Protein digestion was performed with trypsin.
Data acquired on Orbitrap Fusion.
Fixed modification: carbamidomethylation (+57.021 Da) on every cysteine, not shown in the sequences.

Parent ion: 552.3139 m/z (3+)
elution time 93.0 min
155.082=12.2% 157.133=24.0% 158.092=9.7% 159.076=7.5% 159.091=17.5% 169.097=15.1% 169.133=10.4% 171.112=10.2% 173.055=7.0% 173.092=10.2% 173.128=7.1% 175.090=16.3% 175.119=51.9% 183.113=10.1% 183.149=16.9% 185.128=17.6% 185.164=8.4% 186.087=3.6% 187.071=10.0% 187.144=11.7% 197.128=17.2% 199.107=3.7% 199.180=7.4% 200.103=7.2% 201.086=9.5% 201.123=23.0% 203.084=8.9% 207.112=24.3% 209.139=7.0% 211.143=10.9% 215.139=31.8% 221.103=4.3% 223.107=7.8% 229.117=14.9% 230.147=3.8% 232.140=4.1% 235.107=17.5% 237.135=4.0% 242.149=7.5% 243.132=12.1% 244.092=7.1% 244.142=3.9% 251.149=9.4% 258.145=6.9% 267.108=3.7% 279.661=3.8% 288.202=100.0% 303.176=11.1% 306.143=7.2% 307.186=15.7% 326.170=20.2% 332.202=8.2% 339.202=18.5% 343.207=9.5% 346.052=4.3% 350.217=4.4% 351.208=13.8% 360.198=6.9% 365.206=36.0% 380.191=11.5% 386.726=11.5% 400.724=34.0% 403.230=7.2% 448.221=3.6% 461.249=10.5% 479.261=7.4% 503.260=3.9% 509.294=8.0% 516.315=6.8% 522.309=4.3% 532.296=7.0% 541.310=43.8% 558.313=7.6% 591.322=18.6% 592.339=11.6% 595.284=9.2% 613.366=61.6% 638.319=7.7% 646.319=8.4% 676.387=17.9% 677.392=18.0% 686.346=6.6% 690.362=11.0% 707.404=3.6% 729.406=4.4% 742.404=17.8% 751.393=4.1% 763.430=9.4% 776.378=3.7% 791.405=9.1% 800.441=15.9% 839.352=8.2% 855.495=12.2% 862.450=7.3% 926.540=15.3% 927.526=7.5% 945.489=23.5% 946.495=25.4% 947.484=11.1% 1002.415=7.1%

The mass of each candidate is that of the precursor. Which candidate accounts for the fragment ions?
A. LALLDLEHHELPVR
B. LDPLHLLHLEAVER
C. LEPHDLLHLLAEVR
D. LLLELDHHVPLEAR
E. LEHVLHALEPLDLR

LEHVLHALEPLDLR, candidate E.

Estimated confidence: 99%
Fragment annotation: 288.202 y2, 613.366 y5, 175.119 y1, 365.206 b6++, 400.724 b7++, 215.139 a2, 326.170 PLD internal, 742.404 y6, 800.441 b7, 307.186 y5++, 926.540 y8, 855.495 y7, 243.132 b2, 592.339 b5, 380.191 b3, 461.249 b4-H2O, 158.092 y1-NH3, 479.261 b4, 403.230 y3, 532.296 y9++, 516.315 y4, 350.217 HVL internal, 729.406 b6